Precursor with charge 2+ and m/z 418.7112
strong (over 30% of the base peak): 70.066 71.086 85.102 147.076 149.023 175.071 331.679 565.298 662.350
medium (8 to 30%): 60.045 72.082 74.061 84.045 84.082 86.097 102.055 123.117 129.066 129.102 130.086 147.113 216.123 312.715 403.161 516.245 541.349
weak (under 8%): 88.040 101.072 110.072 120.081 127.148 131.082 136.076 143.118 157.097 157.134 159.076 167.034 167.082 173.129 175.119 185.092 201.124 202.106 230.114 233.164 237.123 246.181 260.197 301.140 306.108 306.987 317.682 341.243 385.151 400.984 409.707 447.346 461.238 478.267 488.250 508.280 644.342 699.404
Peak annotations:
60.045 a1
70.066 imm(P)
84.082 imm(K-NH3)
86.097 imm(L/I)
129.102 y1-H2O
130.086 y1-NH3
147.076 a2
147.113 y1
157.097 internal SP-CO
167.082 internal SP-H2O
175.071 b2
185.092 internal SP
260.197 y2
306.108 internal SW[Dioxidation]
331.679 y5++
385.151 internal PSW[Dioxidation]-H2O
403.161 internal PSW[Dioxidation]
409.707 precursor-H2O++
461.238 y3-NH3
478.267 y3
516.245 internal PSW[Dioxidation]L
565.298 y4
644.342 y5-H2O
662.350 y5
Match: SSPSW[Dioxidation]LK - 90%
Formula: C37H57N9O13 | Precursor error: +0.3 ppm | Explained intensity: 56% | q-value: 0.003

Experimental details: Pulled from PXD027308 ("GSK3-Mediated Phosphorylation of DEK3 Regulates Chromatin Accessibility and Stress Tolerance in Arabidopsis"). Derived from Arabidopsis thaliana. The sample: material: seedling nuclei; time: 10 days old; genotype: DEK3 T313A-GFP (phospho-null); treatment: GFP immunoprecipitation; extract: anti-GFP pull-down of cross-linked nuclear extract. Proteolytic enzyme: trypsin. Instrument: Q Exactive, HCD.